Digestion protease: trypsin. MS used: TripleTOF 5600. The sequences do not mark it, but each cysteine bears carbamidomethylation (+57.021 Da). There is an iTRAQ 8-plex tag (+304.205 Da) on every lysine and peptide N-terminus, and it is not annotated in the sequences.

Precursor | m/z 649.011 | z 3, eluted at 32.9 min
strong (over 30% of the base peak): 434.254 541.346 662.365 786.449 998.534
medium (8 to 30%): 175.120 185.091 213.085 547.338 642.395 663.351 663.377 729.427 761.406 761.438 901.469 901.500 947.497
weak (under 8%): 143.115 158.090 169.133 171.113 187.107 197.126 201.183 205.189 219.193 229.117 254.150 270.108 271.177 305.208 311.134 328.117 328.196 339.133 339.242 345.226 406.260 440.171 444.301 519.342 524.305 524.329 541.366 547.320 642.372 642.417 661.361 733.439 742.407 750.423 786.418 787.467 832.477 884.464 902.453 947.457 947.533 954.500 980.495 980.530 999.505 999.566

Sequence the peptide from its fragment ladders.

The precursor at m/z 649.011 with charge 3+ has a neutral mass of 1944.011 Da.

From the C-terminus, the y series, with water plus one proton (19.018) as its origin:
y1 175.120: +156.102 = R
y3 345.226: +170.106 = a gap consistent with A + V, or G + L/I
y4 444.301: +99.075 = V
y5 541.346: +97.045 = P
y6 642.395: +101.049 = T
y7 729.427: +87.032 = S
y8 786.449: +57.022 = G
y9 901.469: +115.020 = D
y10 998.534: +97.065 = P
Mass difference, last y ion to MH+: 946.48 = an unassigned stretch

b ions in order from the N-terminus, measured from a proton (1.007):
b1 434.254: +433.247 = E with the terminal +304.21
b2 547.338: +113.084 = L/I
b3 662.365: +115.027 = D
b4 761.438: +99.073 = V
b5 832.477: +71.039 = A
b6 947.497: +115.020 = D

Together the steps give ELDVADPDGSTPV<170.106>R, with each open stretch written as its mass. Each L may be isoleucine.

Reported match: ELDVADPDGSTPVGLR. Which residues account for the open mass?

GL weighs 170.106, for the gap of 170.106.
Calculated mass 1944.011 Da; observed 1944.011 Da.

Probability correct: 0.99
Assignments:
ion	m/z
y1-NH3	158.090
int. VA	171.113
y1	175.120
int. LD	229.117
int. PVG	254.150
int. PDG	270.108
y5 2+	271.177
int. DPD	328.117
y3-NH3	328.196
y3	345.226
a1	406.260
b1	434.254
y4	444.301
a2	519.342
y5-NH3	524.329
y5	541.346
b2	547.338
y6	642.395
b3	662.365
y7	729.427
a4	733.439
b4	761.438
y8	786.449
b5	832.477
y9-NH3	884.464
y9	901.469
b6	947.497
y10-H2O	980.530
y10	998.534